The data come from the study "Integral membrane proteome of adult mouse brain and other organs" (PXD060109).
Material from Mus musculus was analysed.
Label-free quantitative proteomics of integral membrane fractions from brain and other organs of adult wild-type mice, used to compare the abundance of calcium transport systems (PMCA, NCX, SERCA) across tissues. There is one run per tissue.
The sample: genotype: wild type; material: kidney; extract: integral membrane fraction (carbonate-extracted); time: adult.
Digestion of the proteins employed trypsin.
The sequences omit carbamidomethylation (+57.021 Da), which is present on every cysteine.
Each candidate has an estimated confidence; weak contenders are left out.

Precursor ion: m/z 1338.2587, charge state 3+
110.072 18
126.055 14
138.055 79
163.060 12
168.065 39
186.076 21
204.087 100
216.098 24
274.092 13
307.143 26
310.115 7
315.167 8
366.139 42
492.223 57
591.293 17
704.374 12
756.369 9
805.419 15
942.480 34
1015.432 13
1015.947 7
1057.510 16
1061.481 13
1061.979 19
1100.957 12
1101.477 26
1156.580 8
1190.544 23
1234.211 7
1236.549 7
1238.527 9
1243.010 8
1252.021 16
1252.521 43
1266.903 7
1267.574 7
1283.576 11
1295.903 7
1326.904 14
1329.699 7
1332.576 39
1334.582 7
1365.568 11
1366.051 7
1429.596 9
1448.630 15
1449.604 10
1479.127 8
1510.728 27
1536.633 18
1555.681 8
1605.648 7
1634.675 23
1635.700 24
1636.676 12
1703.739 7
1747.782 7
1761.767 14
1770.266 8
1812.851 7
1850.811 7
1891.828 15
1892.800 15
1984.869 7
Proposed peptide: TNVCGMIQGTRDDADWAHGDSSQPEQVDHTLVGQCK 90%
Modifications: only the fixed ones
Elemental formula: C163H254N52O61S3
Precursor mass error: +0.2 ppm
Explained intensity: 41%
Cleavages seen: 15 of 35
Protein's organism: Mus musculus
Observed mass: 4011.754 Da
Order not fixed by the main ion series: T1-N2, C4-D13, A14-D15, W16-A17, H18-D20, S21-Q23, P24-Q26, G33-Q34, C35-K36
Ion assignments:
mz,ion
307.14,y2
492.22,y4
591.29,y5
704.37,y6
805.42,y7
942.48,y8
1057.51,y9
1156.58,y10
1510.73,y13
1812.85,y16
1061.48,y19++
216.10,b2
315.17,b3
1448.63,b13
1634.68,b15
1100.96,b20++
1252.02,b23++
1243.01,b23-H2O++
1332.58,prec-NH3+++
310.12,int(HGD)
110.07,immonium H
1061.98,y19++ isotope
1252.52,b23++ isotope